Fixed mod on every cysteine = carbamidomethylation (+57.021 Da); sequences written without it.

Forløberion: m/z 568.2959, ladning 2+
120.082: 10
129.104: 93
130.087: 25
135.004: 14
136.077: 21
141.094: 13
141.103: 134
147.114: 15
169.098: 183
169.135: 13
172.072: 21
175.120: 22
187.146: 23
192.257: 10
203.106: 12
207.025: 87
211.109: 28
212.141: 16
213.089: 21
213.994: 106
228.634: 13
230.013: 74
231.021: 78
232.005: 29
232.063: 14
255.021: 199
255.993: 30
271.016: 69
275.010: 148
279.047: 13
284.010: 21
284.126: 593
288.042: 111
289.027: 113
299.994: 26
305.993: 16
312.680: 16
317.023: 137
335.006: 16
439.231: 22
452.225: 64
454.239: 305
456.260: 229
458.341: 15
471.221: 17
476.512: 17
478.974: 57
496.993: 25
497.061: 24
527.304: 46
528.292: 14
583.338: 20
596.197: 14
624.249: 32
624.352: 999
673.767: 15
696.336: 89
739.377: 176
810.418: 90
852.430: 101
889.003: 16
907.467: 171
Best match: [Acetyl]-SVPADPAPPSR [high, 99%]
Modified residues: acetylation on the N-terminus; Calculated mass: 1134.5669 Da; Mass error: +9.1 ppm; Bond coverage: 6 of 10; Measured neutral mass: 1134.577 Da
What each peak is:
mz,ion
141.103,internal PA-CO
169.098,internal PA
175.120,y1
211.109,b2-H2O
213.089,internal DP
284.126,internal PAD
312.680,y6²⁺
439.231,y4-NH3
454.239,y9²⁺
456.260,y4
624.352,y6
739.377,y7
810.418,y8
907.467,y9

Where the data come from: The sample comes from Homo sapiens. Protease for the digest: trypsin. The experiment used HCD for fragmentation.